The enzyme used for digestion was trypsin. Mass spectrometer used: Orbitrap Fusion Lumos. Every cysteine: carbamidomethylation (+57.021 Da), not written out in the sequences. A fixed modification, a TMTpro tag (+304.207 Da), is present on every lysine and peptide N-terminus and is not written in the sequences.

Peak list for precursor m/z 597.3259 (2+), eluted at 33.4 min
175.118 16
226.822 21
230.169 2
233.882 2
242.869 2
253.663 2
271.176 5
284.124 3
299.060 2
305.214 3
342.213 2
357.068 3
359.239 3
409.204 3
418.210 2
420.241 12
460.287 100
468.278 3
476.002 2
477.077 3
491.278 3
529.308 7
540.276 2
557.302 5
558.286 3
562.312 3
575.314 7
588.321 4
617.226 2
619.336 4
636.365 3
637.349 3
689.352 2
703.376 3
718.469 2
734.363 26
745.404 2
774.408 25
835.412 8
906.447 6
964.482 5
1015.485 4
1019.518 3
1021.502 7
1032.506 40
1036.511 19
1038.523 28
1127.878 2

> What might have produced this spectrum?
DAAGN[Deamidated]TALR 99%

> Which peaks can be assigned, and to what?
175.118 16 y1
226.822 21 n/a
230.169 2 n/a
233.882 2 n/a
242.869 2 n/a
253.663 2 n/a
271.176 5 y2-NH3
284.124 3 n/a
299.060 2 n/a
305.214 3 tag ion
342.213 2 y3-NH3
357.068 3 n/a
359.239 3 y3
409.204 3 n/a
418.210 2 n/a
420.241 12 b1
460.287 100 y4
468.278 3 n/a
476.002 2 n/a
477.077 3 n/a
491.278 3 b2
529.308 7 n/a
540.276 2 n/a
557.302 5 y5-H2O
558.286 3 y5-NH3
562.312 3 b3
575.314 7 y5
588.321 4 parent-H2O²⁺
617.226 2 n/a
619.336 4 b4
636.365 3 n/a
637.349 3 n/a
689.352 2 n/a
703.376 3 y7
718.469 2 n/a
734.363 26 b5
745.404 2 n/a
774.408 25 y8
835.412 8 b6
906.447 6 b7
964.482 5 n/a
1015.485 4 n/a
1019.518 3 n/a
1021.502 7 n/a
1032.506 40 n/a
1036.511 19 n/a
1038.523 28 n/a
1127.878 2 n/a

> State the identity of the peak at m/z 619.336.
Ion: b4. m/z: 619.336. Corresponds to the first 4 residues (DAAG), charge 1+.

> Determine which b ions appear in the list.
b1, b2, b3, b4, b5, b6 and b7.

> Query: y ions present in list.
y1, y3, y4, y5, y7 and y8.

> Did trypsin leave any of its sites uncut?
No missed cleavages.